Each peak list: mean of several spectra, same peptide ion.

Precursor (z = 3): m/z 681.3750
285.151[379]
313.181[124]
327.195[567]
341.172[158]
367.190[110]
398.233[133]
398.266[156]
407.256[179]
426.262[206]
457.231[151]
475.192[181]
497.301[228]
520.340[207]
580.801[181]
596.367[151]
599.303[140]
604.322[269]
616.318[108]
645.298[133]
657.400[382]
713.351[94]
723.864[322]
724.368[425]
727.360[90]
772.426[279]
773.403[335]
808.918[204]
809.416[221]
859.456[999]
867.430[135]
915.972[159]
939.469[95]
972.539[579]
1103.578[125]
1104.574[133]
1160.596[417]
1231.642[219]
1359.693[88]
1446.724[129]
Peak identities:
407.256 y3
520.340 y4
657.400 y5
772.426 y6
859.456 y7
972.539 y8
1103.578 y9
1160.596 y10
580.801 y10 2+
1231.642 y11
616.318 y11 2+
1359.693 y13
1446.724 y14
723.864 y14 2+
773.403 y15 2+
808.918 y16 2+
327.195 b3
426.262 b4
497.301 b5
596.367 b6
809.416 b17-H2O 2+
398.266 a4
285.151 int. NVA
313.181 int. VNV
724.368 y14 2+ M+1
1104.574 y9 M+1
Possible sequences:
1) LVNVAVSGAAGMISN[Deamidated]HLLFK | almost certain, 99%
Modified residues: deamidation on N15
Bond coverage: 14 of 19
Organism: Zea mays
Order not fixed by the main ion series: L1-N3, G8-A9, L18-K20

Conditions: Material from Zea mays was analysed. Tandem mass spectra were obtained by CID.